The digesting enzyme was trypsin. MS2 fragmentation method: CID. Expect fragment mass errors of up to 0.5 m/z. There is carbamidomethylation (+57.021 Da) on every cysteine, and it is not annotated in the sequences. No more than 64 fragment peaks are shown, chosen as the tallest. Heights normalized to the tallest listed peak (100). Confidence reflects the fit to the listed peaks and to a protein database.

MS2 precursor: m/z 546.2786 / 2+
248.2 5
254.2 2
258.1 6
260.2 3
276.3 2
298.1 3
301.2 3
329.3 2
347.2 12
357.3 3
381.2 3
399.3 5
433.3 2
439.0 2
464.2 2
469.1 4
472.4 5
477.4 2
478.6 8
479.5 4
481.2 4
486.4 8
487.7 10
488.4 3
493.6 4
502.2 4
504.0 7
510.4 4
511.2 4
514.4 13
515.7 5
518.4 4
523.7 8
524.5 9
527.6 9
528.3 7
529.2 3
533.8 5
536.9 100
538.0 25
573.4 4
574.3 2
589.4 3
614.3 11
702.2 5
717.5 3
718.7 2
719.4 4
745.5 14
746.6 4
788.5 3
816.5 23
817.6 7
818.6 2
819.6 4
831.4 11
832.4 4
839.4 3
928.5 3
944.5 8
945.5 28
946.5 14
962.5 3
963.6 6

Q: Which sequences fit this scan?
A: RVTEQMAEK
Probability: 0.99

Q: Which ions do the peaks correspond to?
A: 276.3 = y2, 347.2 = y3, 357.3 = b3, 486.4 = b4, 614.3 = b5, 745.5 = b6, 816.5 = b7, 945.5 = b8, 589.4 = y5-NH3, 928.5 = b8-NH3, 788.5 = a7, 536.9 = p-H2O²⁺, 746.6 = b6 iso1, 817.6 = b7 iso1, 946.5 = b8 iso1

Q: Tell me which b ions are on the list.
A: b3, b4, b5, b6, b7 and b8.